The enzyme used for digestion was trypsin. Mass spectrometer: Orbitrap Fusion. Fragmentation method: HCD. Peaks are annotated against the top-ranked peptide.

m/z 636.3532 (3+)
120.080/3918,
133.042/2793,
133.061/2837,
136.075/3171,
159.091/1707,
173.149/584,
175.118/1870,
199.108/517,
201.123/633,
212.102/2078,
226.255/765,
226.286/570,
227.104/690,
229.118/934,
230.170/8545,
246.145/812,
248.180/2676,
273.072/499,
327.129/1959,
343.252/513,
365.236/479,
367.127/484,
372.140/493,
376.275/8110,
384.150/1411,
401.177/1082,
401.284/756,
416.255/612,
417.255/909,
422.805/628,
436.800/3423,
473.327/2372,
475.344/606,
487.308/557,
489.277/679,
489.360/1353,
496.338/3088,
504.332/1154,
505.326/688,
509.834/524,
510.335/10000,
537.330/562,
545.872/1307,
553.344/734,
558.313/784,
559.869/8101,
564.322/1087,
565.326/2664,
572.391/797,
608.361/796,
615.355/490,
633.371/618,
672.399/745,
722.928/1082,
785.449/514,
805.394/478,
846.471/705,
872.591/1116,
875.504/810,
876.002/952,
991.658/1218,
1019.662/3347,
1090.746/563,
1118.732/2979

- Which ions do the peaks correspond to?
  - 133.061: y1
- 246.145: y2
- 401.284: b3++
- 872.591: b4
- 436.800: b4++
- 1019.662: b5
- 510.335: b5++
- 1118.732: b6
- 559.869: b6++
- 722.928: b9++
- 229.118: y2-NH3
- 327.129: internal PND
- 384.150: internal PNDG
- 120.080: Imm-F
- 133.042: Imm-C(cam)
- 230.170: whole tag

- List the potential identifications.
  [TMT6plex]-K[TMT6plex]ITAFVPNDGC[Carbamidomethyl]LN - 0.98

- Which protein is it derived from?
  Small ribosomal subunit protein uS12 (RPS23, P62266), residues 80 to 92.

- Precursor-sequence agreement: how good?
  Theoretical m/z = 636.3535, thus error = -0.5 ppm.

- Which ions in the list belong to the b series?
  b3, b4, b5, b6 and b9.

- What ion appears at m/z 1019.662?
  Assignment for m/z 1019.662: b5, i.e. the first 5 residues (KITAF), charge 1+.